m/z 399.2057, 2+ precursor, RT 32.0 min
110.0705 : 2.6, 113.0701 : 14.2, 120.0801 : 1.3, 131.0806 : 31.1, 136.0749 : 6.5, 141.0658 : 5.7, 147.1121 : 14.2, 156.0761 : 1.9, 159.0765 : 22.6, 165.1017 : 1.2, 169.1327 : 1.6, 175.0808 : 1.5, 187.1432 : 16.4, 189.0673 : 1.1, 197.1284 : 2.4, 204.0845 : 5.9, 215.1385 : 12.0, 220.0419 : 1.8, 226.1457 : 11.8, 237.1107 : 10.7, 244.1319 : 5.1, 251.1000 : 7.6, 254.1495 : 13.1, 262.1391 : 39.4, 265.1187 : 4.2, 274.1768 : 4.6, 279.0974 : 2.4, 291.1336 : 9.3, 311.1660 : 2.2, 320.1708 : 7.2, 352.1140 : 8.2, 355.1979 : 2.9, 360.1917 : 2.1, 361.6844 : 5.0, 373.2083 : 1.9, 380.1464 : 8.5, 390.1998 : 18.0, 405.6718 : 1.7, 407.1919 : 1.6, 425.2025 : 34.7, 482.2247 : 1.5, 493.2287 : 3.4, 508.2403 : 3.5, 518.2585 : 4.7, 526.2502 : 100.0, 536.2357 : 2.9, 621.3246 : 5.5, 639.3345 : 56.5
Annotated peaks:
mz,ion
147.1121,y1+ +K
262.1391,y2+ +D
425.2025,y3+ +Y
526.2502,y4+ +T
639.3345,y5+ +I
320.1708,y5++
159.0765,b2+ +GT
373.2083,b4+ +IT
244.1319,y2-H2O+
407.1919,y3-H2O+
508.2403,y4-H2O+
621.3246,y5-H2O+
311.1660,y5-H2O++
141.0658,b2-H2O+
254.1495,b3-H2O+
355.1979,b4-H2O+
518.2585,b5-H2O+
131.0806,a2+
390.1998,precursor-H2O++
187.1432,int. TI-CO
197.1284,int. TI-H2O
215.1385,int. TI
251.1000,int. YD-CO
265.1187,int. TY
279.0974,int. YD
380.1464,int. TYD
493.2287,int. ITYD
136.0749,imm. Y
Likeliest peptide: GTITYDK
Match probability: 99%
Modified residues: none | Explained intensity: 83% | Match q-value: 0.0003 | Source protein: Sushi domain-containing protein (HPBE_LOCUS2544, A0A183F8Q1) | Residues: 26-32 | Organism: Heligmosomoides polygyrus | Stretches of unproven order: G1-T2

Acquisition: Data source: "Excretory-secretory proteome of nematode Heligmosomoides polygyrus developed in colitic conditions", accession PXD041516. The sample was obtained from Heligmosomoides polygyrus bakeri. L4 larvae collected 6 days post infection, cultured in vitro by sex; excretory-secretory proteins trypsin digested; LC-MS/MS on LTQ Orbitrap Elite (HCD); Mascot search against NCBInr Nematoda. Sample conditions: material: excretory-secretory products; time: L4 stage (6 days post infection). The protease used was trypsin. Data acquired on LTQ Orbitrap Elite.